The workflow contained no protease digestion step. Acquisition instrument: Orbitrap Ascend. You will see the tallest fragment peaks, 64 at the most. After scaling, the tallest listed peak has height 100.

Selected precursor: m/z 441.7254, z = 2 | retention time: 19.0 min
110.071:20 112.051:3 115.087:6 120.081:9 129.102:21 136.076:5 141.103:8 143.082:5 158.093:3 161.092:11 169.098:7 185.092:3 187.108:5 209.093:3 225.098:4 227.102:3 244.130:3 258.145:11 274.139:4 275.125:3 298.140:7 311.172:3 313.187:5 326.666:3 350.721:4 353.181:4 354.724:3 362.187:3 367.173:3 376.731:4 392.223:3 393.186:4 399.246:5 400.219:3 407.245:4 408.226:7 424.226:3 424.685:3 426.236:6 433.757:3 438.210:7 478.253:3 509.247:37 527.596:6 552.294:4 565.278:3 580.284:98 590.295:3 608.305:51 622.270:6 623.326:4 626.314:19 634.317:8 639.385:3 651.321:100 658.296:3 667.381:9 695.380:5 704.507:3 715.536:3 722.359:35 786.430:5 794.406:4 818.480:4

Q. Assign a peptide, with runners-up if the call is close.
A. HSAAAAAAAAA
Est. probability: 0.99
Other contenders: none close

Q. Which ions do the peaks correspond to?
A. [(110.071, "Imm-H"), (143.082, "y_2-H2O+"), (161.092, "y_2+"), (225.098, "b_2+"), (367.173, "b_4+"), (438.210, "b_5+"), (509.247, "b_6+"), (580.284, "b_7+"), (623.326, "a_8+"), (651.321, "b_8+"), (722.359, "b_9+")]

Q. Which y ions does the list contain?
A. y2.

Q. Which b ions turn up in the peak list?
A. b2, b4, b5, b6, b7, b8 and b9.

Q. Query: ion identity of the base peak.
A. m/z 651.321 = b_8+; the first 8 residues (HSAAAAAA), charge 1+.